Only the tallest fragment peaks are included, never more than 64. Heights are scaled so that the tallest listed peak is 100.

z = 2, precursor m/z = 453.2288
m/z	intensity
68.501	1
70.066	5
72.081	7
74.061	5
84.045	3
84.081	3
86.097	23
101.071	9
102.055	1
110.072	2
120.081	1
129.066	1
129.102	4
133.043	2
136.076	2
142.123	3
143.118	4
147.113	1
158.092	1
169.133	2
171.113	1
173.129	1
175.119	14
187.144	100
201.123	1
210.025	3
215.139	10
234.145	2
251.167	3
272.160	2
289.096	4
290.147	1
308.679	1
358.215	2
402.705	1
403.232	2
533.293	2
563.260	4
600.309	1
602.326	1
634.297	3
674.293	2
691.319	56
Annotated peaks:
ion	m/z
y1	175.12
y2	290.15
y3	403.23
y4	563.26
y5	634.30
y6	691.32
y7 2+	402.71
b2	215.14
b3	272.16
y1-NH3	158.09
y6-NH3	674.29
a1	74.06
a2	187.14
internal GA-CO	101.07
internal GA	129.07
internal IG-CO	143.12
internal IG	171.11
internal GAC(+57.02)	289.10
L/I immonium	86.10
C(cam) immonium	133.04
ID: TIGAC(+57.02)LDR
Confidence: 99%
Elemental formula: C36H64N12O13S
Monoisotopic mass: 904.4437 Da
Precursor error: -0.7 ppm
Explained intensity: 82%
Observed mass: 904.443 Da
Stretches of unproven order: none

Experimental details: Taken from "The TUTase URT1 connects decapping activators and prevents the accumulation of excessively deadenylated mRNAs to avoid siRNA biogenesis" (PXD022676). The sample was sourced from Nicotiana tabacum. Recorded for this sample: material: leaves; treatment: formaldehyde crosslinking; extract: anti-myc immunoprecipitation. Tandem mass spectra were obtained on Q Exactive.